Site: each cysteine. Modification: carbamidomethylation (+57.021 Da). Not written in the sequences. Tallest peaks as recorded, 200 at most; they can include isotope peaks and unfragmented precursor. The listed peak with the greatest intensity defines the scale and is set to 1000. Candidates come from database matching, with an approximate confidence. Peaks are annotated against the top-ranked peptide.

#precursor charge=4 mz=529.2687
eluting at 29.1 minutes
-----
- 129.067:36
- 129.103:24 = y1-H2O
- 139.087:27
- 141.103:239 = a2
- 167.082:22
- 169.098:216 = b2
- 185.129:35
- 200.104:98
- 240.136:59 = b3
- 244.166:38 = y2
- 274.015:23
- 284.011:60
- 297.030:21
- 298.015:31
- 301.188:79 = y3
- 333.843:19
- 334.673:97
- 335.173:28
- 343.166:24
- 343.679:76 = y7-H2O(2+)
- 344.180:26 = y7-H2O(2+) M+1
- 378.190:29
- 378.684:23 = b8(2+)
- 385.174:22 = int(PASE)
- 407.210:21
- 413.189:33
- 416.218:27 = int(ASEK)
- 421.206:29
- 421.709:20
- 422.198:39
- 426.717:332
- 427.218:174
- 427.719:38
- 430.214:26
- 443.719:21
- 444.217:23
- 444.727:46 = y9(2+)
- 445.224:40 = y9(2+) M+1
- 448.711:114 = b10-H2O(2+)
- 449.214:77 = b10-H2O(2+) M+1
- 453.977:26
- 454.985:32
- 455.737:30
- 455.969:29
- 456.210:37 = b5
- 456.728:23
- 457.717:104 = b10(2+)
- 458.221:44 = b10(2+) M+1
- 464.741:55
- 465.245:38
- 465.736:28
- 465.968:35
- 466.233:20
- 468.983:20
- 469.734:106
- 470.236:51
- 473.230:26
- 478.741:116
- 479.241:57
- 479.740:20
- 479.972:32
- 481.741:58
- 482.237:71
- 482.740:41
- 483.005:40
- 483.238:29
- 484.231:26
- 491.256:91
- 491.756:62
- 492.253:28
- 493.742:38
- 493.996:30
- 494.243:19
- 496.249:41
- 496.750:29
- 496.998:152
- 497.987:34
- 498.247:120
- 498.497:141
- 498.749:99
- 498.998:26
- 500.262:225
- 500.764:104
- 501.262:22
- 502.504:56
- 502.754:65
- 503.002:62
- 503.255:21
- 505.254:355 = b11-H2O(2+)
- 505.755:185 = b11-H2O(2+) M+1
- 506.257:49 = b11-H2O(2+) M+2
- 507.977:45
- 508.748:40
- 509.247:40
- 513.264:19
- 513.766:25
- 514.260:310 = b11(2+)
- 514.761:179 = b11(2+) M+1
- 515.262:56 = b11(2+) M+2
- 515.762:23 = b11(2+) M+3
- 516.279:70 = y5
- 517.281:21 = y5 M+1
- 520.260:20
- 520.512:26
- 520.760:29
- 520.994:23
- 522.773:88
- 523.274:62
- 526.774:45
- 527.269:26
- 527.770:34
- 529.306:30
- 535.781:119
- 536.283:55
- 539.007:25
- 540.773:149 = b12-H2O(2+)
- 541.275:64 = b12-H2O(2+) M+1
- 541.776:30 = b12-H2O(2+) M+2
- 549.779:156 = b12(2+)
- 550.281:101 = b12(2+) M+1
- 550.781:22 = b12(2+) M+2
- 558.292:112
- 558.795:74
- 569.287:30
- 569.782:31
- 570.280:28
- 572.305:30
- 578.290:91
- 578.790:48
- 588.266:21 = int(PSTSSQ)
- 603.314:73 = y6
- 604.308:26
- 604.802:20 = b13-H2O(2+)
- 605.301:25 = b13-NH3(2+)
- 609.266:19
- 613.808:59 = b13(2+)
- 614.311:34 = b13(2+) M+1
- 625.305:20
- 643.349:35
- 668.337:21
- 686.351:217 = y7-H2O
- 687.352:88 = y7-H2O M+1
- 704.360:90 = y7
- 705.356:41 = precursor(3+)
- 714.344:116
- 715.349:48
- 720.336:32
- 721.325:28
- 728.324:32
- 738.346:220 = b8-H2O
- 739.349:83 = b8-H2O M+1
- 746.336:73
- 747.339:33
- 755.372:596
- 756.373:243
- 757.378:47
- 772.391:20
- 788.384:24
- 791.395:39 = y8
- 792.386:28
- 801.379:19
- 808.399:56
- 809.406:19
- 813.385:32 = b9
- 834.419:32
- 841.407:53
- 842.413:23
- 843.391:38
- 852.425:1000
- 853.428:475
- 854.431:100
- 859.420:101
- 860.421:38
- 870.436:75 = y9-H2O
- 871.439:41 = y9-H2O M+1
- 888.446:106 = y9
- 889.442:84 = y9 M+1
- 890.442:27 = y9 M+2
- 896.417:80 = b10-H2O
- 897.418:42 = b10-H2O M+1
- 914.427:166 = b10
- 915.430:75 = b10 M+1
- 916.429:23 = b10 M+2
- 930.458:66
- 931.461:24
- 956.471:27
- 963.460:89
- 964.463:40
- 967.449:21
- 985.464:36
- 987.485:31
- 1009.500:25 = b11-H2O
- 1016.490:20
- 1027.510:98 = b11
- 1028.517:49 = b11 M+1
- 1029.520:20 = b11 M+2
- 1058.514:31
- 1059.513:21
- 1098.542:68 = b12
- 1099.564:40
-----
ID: APASEKGDGTLAQPSTSSQGPK
Probability: 99%
PTMs: none
Theoretical neutral mass: 2113.0287 Da
Cleavages seen: 15 of 21
Precursor neutral mass: 2113.046 Da
Order not fixed by the main ion series: A1-P2, S4-E5, K6-D8, S18-Q19, P21-K22

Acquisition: organism=Homo sapiens. Digestion of the proteins employed trypsin. The technique used to fragment the peptides was HCD.